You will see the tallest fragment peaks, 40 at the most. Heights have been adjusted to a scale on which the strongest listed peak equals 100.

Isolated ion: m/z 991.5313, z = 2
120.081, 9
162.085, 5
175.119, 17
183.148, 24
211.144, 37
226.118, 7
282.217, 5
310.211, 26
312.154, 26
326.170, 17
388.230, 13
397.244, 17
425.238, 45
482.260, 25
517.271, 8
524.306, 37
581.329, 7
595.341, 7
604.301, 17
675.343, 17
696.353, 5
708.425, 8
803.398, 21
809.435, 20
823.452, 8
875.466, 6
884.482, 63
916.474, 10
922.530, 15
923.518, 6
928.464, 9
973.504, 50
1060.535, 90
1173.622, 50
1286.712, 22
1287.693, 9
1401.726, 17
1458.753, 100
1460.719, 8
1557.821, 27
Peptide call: VDPLVGDLLSGLQASEGGVR (prob. 99%)
Formula: C85H144N24O30
Monoisotopic mass: 1981.0480 Da
Precursor error: +0.0 ppm
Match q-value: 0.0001
Order not fixed by the main ion series: V1-D2, G17-V19
Annotation: [(175.119, "y1"), (183.148, "internal PL-CO"), (211.144, "internal PL"), (310.211, "internal PLV"), (312.154, "b3"), (326.170, "internal DPL"), (388.230, "y4"), (397.244, "a4"), (425.238, "b4"), (482.260, "internal PLVGD"), (517.271, "y5"), (524.306, "b5"), (581.329, "b6"), (595.341, "internal PLVGDL"), (604.301, "y6"), (675.343, "y7"), (696.353, "b7"), (803.398, "y8"), (809.435, "b8"), (884.482, "y18^2+"), (916.474, "y9"), (922.530, "b9"), (973.504, "y10"), (1060.535, "y11"), (1173.622, "y12"), (1286.712, "y13"), (1401.726, "y14"), (1458.753, "y15"), (1557.821, "y16")]

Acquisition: The specimen is from Marchantia polymorpha. Proteins were proteolysed with trypsin. Instrument: Q Exactive Plus; fragmentation: HCD.